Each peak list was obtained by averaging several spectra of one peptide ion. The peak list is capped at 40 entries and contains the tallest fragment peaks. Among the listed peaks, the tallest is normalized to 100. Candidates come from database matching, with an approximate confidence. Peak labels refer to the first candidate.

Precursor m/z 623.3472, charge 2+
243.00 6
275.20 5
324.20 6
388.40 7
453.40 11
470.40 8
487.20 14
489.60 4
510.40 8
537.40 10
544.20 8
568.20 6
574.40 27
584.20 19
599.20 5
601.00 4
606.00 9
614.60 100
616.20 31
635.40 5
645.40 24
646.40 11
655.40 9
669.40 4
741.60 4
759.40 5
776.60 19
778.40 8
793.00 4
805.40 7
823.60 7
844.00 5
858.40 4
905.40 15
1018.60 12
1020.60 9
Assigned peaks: 275.20 is y2 +QK, 388.40 is y3 +L, 487.20 is y4 +V, 574.40 is y5 +S, 645.40 is y6 +A, 776.60 is y7 +M, 905.40 is y8 +E, 1018.60 is y9 +L, 858.40 is b8, 324.20 is b3-NH3, 584.20 is b5-NH3, 655.40 is b6-NH3, 453.40 is b4-NH3 or y8 2+, 470.40 is b4 or y4-NH3, 614.60 is precursor-H2O 2+, 646.40 is y6 13C
ID: QVLEMASVLQK
Chance of being right: 99%
Share of listed intensity explained: 66%

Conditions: Organism: Danio rerio. Which fragmentation method? CID. Fragment masses are of low resolution, good to about 0.5 m/z.